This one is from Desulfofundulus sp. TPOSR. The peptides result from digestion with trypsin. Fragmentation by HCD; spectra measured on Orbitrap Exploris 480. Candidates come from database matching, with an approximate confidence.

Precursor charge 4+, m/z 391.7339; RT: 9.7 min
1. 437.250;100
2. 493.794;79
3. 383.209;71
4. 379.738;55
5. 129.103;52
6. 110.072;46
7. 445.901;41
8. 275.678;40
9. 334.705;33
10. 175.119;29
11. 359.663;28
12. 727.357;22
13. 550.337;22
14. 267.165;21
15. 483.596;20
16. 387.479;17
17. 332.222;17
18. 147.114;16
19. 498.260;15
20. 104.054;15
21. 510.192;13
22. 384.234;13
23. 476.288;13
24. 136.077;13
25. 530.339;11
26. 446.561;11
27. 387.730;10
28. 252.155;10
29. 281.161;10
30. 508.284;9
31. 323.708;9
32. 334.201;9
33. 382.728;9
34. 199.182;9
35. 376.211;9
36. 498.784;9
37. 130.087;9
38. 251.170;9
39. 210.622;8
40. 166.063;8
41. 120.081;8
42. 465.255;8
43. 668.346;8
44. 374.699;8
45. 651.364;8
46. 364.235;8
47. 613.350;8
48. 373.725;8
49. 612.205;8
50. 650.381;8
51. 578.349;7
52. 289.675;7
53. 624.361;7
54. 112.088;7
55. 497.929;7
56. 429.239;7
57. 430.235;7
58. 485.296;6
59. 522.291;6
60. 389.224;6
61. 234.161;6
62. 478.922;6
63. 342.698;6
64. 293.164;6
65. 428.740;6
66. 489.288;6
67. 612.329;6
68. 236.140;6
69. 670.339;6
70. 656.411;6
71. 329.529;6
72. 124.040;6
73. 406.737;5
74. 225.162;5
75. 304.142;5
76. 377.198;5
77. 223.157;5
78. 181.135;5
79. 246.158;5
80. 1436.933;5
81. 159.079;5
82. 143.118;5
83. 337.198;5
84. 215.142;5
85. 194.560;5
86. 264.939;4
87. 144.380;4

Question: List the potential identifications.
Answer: HKAQILDKEGIRR (99%)

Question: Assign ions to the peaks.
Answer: 110.072 (imm H), 112.088 (imm R-NH3), 175.119 (y1), 251.170 (y4++), 281.161 (b5-NH3++), 289.675 (b5++), 329.529 (y8+++), 337.198 (b3), 379.738 (y6++), 387.479 (prec-NH3++++), 387.730 (prec-NH3++++ iso1), 428.740 (y7-NH3++), 429.239 (y7-NH3++ iso1), 437.250 (y7++), 465.255 (b4), 476.288 (y12+++), 493.794 (y8++), 550.337 (y9++), 578.349 (b5), 613.350 (y5-NH3)

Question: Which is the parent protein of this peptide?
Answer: Bifunctional protein PyrR (pyrR, A0A6N7ISC6, Desulfofundulus thermobenzoicus), residues 3 to 15; number of other genes with the same peptide: 1.

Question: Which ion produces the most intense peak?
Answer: The peak at m/z 437.250 is y7++: the last 7 residues (DKEGIRR), charge 2+.